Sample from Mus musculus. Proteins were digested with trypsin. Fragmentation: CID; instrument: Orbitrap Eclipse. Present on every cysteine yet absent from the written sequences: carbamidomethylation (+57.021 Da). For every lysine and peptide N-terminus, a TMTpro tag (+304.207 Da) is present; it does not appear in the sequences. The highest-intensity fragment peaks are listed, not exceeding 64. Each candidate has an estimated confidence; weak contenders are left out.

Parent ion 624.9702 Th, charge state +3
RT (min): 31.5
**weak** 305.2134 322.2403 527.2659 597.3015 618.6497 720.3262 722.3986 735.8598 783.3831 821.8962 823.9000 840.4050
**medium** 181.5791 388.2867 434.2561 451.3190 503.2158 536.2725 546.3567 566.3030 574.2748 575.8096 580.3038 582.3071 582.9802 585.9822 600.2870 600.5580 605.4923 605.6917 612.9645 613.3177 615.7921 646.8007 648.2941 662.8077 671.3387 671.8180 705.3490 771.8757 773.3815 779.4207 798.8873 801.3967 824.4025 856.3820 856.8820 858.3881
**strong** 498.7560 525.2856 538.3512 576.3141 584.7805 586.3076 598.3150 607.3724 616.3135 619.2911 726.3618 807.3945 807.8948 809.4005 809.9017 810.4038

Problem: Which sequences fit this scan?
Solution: {"EYEGGRGDS[Phospho]SK": "confident"}

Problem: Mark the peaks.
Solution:
- 305.2134: cleaved tag
- 434.2561: b1
- 451.3190: y1
- 498.7560: b6 2+
- 525.2856: y8-H3PO4 2+
- 527.2659: b7 2+
- 538.3512: y2
- 574.2748: y8 2+
- 584.7805: b8 2+
- 607.3724: y3-H3PO4
- 619.2911: precursor-NH3 3+
- 662.8077: b10-H3PO4 2+
- 671.3387: y10-H3PO4 2+
- 705.3490: y3
- 720.3262: y10 2+
- 722.3986: y4-H3PO4
- 726.3618: b3
- 779.4207: y5-H3PO4
- 783.3831: b4
- 840.4050: b5

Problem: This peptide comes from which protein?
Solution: FACT complex subunit SSRP1 (Ssrp1, Q08943), residues 613 to 623.